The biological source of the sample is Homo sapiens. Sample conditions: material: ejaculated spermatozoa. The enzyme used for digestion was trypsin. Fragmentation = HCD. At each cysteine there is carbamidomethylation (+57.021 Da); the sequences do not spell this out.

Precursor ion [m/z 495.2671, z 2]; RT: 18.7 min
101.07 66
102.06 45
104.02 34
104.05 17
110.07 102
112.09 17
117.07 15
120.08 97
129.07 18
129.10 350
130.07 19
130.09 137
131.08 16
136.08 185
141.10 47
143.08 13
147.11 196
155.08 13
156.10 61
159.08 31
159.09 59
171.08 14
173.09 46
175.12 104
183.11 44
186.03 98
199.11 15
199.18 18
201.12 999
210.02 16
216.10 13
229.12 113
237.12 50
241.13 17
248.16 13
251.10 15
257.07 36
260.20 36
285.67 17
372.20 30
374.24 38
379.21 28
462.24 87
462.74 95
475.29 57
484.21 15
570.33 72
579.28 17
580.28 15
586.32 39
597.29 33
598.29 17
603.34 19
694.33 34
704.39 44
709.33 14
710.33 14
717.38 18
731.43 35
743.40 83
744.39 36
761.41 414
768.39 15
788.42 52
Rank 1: DIGTQTNLK (confidence 99%)
Modifications: none; Explained intensity: 60%; Bond coverage: 7 of 8; Source protein: Centrosome-associated protein ALMS1 (ALMS1, Q8TCU4); Location: 2335-2343; Protein's organism: Homo sapiens; Order not shown by the fragments: D1-I2
Peak assignments:
- y1 +K, 147.11
- y2 +L, 260.20
- y3 +N, 374.24
- y4 +T, 475.29
- y5 +Q, 603.34
- y6 +T, 704.39
- y7 +G, 761.41
- b2 +DI, 229.12
- y1-H2O, 129.10
- y1-NH3, 130.09
- y5-NH3, 586.32
- y7-H2O, 743.40
- y7-NH3, 744.39
- y7-H2O++, 372.20
- b6-H2O, 598.29
- a2, 201.12
- internal GT-CO, 131.08
- internal GT, 159.08
- internal TN, 216.10
- imm Q, 101.07